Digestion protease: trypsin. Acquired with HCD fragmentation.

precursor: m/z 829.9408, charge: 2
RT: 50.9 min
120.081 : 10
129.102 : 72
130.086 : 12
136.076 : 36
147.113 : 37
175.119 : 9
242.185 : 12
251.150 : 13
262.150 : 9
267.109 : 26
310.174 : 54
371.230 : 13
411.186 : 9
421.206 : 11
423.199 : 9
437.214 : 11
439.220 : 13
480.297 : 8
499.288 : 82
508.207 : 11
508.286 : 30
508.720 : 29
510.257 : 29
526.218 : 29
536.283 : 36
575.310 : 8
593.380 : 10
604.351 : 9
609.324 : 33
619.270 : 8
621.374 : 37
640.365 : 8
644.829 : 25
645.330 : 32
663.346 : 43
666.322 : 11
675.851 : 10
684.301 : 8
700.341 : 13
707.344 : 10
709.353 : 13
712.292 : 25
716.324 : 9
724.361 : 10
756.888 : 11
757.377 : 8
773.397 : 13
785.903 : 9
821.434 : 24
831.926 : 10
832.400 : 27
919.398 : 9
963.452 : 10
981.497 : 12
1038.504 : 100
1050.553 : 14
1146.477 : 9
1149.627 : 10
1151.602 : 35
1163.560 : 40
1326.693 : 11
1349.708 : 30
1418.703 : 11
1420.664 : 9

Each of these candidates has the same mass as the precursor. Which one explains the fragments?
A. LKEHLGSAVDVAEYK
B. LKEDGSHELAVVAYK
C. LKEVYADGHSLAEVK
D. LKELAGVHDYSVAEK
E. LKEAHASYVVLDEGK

A
Matched b and y ions per candidate: 21 for A, 9 for B, 8 for C, 7 for D and 8 for E.

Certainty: 99%
Peak assignments: {"1038.504": "y10", "129.102": "y1-H2O", "310.174": "y2", "621.374": "b5", "147.113": "y1", "136.076": "immonium Y", "1151.602": "y11", "609.324": "y5", "645.330": "y12²⁺ iso1", "1349.708": "b13", "508.286": "b4", "510.257": "y4", "267.109": "internal-EH", "644.829": "y12²⁺", "821.434": "precursor-NH3²⁺", "1050.553": "b10", "251.150": "internal-HL", "700.341": "y13-H2O²⁺", "709.353": "y13²⁺", "371.230": "b3", "439.220": "y3", "773.397": "y14²⁺", "242.185": "b2", "130.086": "y1-NH3", "981.497": "y9", "421.206": "y3-H2O", "437.214": "internal-EHLG", "756.888": "b14²⁺", "593.380": "a5", "1149.627": "b11", "724.361": "y6", "604.351": "b5-NH3", "480.297": "a4", "575.310": "b11²⁺"}